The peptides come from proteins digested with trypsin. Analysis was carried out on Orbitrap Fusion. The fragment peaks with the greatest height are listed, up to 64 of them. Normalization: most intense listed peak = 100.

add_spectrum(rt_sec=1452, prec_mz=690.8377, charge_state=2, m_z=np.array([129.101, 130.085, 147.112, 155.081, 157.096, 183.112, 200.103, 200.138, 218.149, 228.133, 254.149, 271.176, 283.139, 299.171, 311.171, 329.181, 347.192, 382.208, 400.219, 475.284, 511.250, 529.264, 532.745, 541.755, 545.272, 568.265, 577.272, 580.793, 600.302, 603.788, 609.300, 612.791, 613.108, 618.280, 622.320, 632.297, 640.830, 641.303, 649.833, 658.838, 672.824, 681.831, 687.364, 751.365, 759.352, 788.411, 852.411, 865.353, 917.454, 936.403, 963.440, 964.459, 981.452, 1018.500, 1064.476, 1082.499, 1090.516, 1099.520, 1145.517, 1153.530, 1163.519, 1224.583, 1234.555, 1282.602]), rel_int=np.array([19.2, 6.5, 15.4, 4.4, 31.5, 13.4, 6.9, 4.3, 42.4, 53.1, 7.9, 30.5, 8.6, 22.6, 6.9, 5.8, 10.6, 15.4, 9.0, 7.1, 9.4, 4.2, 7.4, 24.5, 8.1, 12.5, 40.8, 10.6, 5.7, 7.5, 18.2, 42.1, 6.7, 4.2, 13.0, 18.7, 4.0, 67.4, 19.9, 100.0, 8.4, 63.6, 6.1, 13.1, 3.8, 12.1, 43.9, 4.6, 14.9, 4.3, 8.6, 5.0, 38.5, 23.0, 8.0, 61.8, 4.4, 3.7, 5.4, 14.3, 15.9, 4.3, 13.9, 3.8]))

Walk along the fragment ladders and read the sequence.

The 2+ precursor at m/z 690.8377 corresponds to a neutral mass of 1379.661 Da.

y ions, from the C-terminus, starting at water plus a proton (19.018):
y1 147.112: +128.094 = K
y2 218.149: +71.037 = A
y3 347.192: +129.043 = E
y4 475.284: +128.092 = K
y5 622.320: +147.036 = M(+15.99)
y6 751.365: +129.045 = E
y7 852.411: +101.046 = T
y8 981.452: +129.041 = E
y9 1082.499: +101.047 = T
y10 1153.530: +71.031 = A
y11 1224.583: +71.053 = A
Remainder from the last y ion to MH+: 156.09 = a gap that fits R, or G + V (order open)

b series | from N-terminus | start H+ (1.007):
b? 157.096: +156.089 = a gap that fits R, or G + V (order open)
b? 228.133: +71.037 = A
b? 299.171: +71.038 = A
b? 400.219: +101.048 = T
b? 529.264: +129.045 = E
b? 759.352: +230.088 = a gap that fits E + T (order open)
b? 1163.519: +404.167 = an unresolved gap
b? 1234.555: +71.036 = A
From the final b ion to the full peptide (MH+, water subtracted): 128.10 = K

These singly charged ions give only part of the sequence: <gap 156.089>AATETEM(ox)KEAK.

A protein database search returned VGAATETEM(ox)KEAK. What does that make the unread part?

- VG: calculated 156.090, observed 156.089
Peptide mass: 1379.660 Da (calculated).

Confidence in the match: 0.99
Assignments:
- y1, 147.112
- y2, 218.149
- y3, 347.192
- y4, 475.284
- y5, 622.320
- y6, 751.365
- y7, 852.411
- y8, 981.452
- y9, 1082.499
- y9^2, 541.755
- y10, 1153.530
- y10^2, 577.272
- y11, 1224.583
- y11^2, 612.791
- y12^2, 641.303
- b2, 157.096
- b3, 228.133
- b4, 299.171
- b5, 400.219
- b6, 529.264
- b8, 759.352
- b11, 1163.519
- b12, 1234.555
- y1-NH3, 130.085
- y3-H2O, 329.181
- y6-CH4SO, 687.364
- y7-CH4SO, 788.411
- y8-CH4SO, 917.454
- y8-H2O, 963.440
- y9-CH4SO, 1018.500
- y9-H2O, 1064.476
- y9-H2O^2, 532.745
- y10-CH4SO^2, 545.272
- y10-H2O^2, 568.265
- y11-CH4SO^2, 580.793
- y11-H2O^2, 603.788
- y12-CH4SO^2, 609.300
- y12-H2O^2, 632.297
- b5-H2O, 382.208
- b6-H2O, 511.250
- b11-CH4SO, 1099.520
- b11-H2O, 1145.517
- a2, 129.101
- a3, 200.138
- a4, 271.176
- p-CH4SO^2, 658.838
- p-H2O^2, 681.831
- internal GAA, 200.103